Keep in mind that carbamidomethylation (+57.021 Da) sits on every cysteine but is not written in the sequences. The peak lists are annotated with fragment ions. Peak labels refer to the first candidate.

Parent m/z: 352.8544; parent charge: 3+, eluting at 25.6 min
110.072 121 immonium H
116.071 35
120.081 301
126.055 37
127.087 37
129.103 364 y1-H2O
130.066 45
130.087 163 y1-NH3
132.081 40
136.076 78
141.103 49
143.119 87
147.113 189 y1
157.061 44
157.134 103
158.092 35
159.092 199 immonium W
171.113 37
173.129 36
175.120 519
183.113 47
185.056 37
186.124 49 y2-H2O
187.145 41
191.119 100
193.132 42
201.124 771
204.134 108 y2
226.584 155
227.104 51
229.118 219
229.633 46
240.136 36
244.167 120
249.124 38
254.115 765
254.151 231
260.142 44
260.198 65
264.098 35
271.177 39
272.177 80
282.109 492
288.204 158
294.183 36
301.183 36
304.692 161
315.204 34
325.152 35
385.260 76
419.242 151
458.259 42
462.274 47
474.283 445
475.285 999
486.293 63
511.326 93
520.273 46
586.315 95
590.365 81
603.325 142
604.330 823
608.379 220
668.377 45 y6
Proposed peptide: TTWHDVIGK - probable, 90%
Mods: none | Error: +1.3 ppm | Cleavages seen: 3 of 8 | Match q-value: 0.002 | Neutral mass: 1055.541 Da | Order not shown by the fragments: T1-W3, H4-I7

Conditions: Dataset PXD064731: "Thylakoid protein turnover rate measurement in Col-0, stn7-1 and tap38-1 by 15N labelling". The sample was obtained from Arabidopsis thaliana. The digestion used trypsin. Fragmentation: HCD; instrument: Orbitrap Exploris 240.